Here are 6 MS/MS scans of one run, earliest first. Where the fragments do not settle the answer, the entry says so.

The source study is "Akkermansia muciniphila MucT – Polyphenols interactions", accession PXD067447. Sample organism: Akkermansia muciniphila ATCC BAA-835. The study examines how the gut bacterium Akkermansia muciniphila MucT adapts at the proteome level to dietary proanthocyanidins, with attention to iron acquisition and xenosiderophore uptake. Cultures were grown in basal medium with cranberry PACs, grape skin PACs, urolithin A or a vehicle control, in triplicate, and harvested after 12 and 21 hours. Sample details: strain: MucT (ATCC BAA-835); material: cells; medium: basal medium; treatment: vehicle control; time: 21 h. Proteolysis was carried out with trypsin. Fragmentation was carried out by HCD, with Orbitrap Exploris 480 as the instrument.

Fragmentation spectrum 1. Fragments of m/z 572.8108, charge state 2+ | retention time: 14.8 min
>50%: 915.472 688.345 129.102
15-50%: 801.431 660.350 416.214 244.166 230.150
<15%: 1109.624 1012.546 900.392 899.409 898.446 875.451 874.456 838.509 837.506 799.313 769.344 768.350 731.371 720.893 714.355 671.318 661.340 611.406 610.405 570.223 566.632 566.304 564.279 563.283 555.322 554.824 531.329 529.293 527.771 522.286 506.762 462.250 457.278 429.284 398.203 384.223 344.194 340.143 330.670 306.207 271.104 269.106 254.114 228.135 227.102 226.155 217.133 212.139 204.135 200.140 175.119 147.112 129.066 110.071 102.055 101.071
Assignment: TKNLPELC(pam)R, probability 75%
Explained peaks: 175.119: y1, 462.250: y3, 688.345: y5, 801.431: y6, 915.472: y7, 522.286: y8 2+, 230.150: b2, 344.194: b3, 457.278: b4, 671.318: y5-NH3, 898.446: y7-NH3, 212.139: b2-H2O, 429.284: a4, 102.055: Imm-E

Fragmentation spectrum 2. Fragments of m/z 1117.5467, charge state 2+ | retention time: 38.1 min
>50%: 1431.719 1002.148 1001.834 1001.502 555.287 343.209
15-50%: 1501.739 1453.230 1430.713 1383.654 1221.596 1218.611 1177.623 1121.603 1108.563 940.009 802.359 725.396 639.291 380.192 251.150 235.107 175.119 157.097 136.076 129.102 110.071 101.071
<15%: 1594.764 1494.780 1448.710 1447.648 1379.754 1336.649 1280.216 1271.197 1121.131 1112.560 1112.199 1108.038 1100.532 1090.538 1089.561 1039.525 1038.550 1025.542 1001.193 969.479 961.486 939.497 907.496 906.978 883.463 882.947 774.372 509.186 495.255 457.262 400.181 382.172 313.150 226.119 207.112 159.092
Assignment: LHEMQYPIMQGWDSVEIR selected as M+2, probability 65%
Explained peaks: 175.119: y1, 1430.713: y12, 251.150: b2, 380.192: b3, 639.291: b5, 802.359: b6, 101.071: Imm-Q, 110.071: Imm-H, 136.076: Imm-Y, 159.092: Imm-W, 1431.719: y12 iso1

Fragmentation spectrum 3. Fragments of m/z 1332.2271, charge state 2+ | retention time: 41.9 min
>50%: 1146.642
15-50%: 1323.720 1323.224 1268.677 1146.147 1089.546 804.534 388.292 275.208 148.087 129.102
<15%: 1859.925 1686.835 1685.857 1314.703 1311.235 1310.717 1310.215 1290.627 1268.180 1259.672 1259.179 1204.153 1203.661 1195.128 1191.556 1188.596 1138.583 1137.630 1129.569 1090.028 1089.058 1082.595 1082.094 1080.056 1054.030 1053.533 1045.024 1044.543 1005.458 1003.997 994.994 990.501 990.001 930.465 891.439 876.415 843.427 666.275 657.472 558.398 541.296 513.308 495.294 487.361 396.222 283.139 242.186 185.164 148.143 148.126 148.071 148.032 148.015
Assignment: GSLN(deam)GASFRVPTPTGSLTDFVAVLKK, probability 95%
Explained peaks: 275.208: y2, 388.292: y3, 487.361: y4, 558.398: y5, 657.472: y6, 804.534: y7, 1146.147: y22 2+, 1203.661: y23 2+, 891.439: b9, 990.501: b10, 1188.596: b12, 1859.925: b19, 930.465: b19 2+, 1003.997: b20 2+, 1053.533: b21 2+, 1089.058: b22 2+, 1138.583: b23 2+, 1195.128: b24 2+, 1259.179: b25 2+, 129.102: y1-H2O, 1137.630: y22-NH3 2+, 994.994: b20-H2O 2+, 1045.024: b21-NH3 2+, 1080.056: b22-H2O 2+, 1129.569: b23-H2O 2+, 1323.224: precursor-H2O 2+, 1323.720: precursor-NH3 2+, 242.186: internal LK, 1054.030: b21 2+ iso1, 1146.642: y22 2+ iso1, 1204.153: y23 2+ iso1, 1259.672: b25 2+ iso1

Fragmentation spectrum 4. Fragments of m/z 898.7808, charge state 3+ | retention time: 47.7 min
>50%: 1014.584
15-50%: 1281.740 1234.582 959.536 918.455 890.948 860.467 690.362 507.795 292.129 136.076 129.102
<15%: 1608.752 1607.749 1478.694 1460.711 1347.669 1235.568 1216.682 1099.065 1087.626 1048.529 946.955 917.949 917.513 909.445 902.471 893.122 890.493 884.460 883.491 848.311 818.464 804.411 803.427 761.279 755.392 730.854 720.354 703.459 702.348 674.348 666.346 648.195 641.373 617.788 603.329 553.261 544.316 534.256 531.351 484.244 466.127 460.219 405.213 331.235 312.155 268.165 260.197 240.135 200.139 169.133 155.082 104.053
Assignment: GAYIESVT(-h2o)VSCAM(ox)CPGLPVDTASIAKL, probability 30%
Explained peaks: 260.197: y2, 331.235: y3, 531.351: y5, 818.464: y8, 1014.584: y10, 507.795: y10 2+, 1281.740: y13, 641.373: y13 2+, 292.129: b3, 405.213: b4, 534.256: b5, 720.354: b7, 902.471: b9, 702.348: b7-H2O, 1347.669: precursor 2+, 268.165: internal PGL, 312.155: internal PVD, 484.244: internal PVDTA, 104.053: Imm-M, 136.076: Imm-Y

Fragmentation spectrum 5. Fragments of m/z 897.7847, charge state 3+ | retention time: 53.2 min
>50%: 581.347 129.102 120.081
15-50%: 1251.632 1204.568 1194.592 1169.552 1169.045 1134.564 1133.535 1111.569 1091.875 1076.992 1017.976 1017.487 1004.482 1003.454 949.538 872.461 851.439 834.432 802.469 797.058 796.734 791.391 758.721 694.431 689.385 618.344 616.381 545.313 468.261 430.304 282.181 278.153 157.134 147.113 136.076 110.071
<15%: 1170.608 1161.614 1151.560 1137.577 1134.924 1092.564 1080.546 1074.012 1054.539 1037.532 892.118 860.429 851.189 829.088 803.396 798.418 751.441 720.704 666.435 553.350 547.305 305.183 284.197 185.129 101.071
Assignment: LGIAALFPKEMGMM(ox)AGVYDIPGIMK + a sodium ion in place of a proton (+21.982 Da) (site open), probability 20%; else LGIAALFPKEMGM(ox)MAGVYDIPGIMK + a sodium ion in place of a proton (+21.982 Da) (site open), probability 10%; else LGIAALFPKEM(ox)GMMAGVYDIPGIMK, carrying a sodium ion in place of a proton (+21.982 Da) at an undetermined site, probability 5%
Same sequence; the site is what is uncertain.
Explained peaks under the best match: 147.113: y1, 278.153: y2, 545.313: y5, 1092.564: y10, 1003.454: y18 2+, 1076.992: y19 2+, 1133.535: y20 2+, 1169.045: y21 2+, 1204.568: y22 2+, 284.197: b3, 1017.487: b19 2+, 1074.012: b20 2+, 129.102: y1-H2O, 791.391: b15-H2O 2+, 892.118: precursor-NH3 3+, 120.081: Imm-F, 136.076: Imm-Y, 1169.552: y21 2+ iso1

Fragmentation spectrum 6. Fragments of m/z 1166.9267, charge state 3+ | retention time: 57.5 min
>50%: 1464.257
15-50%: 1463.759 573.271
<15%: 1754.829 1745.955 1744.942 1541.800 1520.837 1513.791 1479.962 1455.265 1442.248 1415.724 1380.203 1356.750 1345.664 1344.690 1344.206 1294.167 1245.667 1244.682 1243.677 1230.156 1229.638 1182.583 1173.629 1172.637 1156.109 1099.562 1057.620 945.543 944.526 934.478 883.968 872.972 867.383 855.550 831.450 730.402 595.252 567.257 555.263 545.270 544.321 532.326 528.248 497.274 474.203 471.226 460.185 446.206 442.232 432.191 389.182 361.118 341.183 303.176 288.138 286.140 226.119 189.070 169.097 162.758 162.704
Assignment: LGDMGVPAATEFLDTITPQYIADLITWGAIGAR and a sodium ion in place of a proton (+21.982 Da), position not fixed by the fragments, probability 40%
Explained peaks: 303.176: y3, 544.321: y6, 730.402: y7, 831.450: y8, 944.526: y9, 1057.620: y10, 1172.637: y11, 1243.677: y12, 1356.750: y13, 1744.942: y16, 872.972: y16 2+, 1344.206: y24 2+, 1463.759: y27 2+, 1541.800: y29 2+, 286.140: b3, 474.203: b5, 573.271: b6, 1754.829: b17, 555.263: b6-H2O, 446.206: a5, 288.138: internal MGV, 341.183: internal PAAT, 361.118: internal GDMG, 389.182: internal PQY, 1244.682: y12 iso1, 1464.257: y27 2+ iso1, 1745.955: y16 iso1